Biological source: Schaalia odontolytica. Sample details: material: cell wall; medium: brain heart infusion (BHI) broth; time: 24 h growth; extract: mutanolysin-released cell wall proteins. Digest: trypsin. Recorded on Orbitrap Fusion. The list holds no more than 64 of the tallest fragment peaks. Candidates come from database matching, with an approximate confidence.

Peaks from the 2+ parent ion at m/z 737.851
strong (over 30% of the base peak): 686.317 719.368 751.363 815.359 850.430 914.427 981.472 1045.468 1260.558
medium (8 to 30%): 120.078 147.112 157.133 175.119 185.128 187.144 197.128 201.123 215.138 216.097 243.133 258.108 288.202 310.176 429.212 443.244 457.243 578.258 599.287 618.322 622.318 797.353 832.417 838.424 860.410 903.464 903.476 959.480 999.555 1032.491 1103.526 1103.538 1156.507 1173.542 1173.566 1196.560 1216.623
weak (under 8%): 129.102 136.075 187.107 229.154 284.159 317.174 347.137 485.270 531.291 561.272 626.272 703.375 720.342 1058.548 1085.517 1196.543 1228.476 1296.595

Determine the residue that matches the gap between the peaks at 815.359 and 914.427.
Difference 99.068, in line with valine (V) (residue mass 99.068).

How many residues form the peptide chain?
Residue count: 13.

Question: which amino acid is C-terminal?
That is lysine (K).

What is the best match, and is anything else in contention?
LTSQMVESGM[Oxidation]FTK
Chance of being right: 99%
Next best: none

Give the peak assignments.
ion	m/z
y1-H2O	129.102
y1	147.112
a2	187.144
b2-H2O	197.128
b2	215.138
internal SQ	216.097
b3-H2O	284.159
internal SQM	347.137
b5	561.272
y10-H2O²⁺	578.258
y5	599.287
y6-CH4SO	622.318
y6	686.317
y7-CH4SO	751.363
y7-H2O	797.353
y7	815.359
y8-CH4SO	850.430
y8	914.427
y9-CH4SO	981.472
y9	1045.468
y10-NH3	1156.507
y11-CH4SO	1196.560
y11	1260.558

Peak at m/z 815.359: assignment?
Ion: y7. m/z: 815.359. Corresponds to the last 7 residues (ESGMFTK), charge 1+.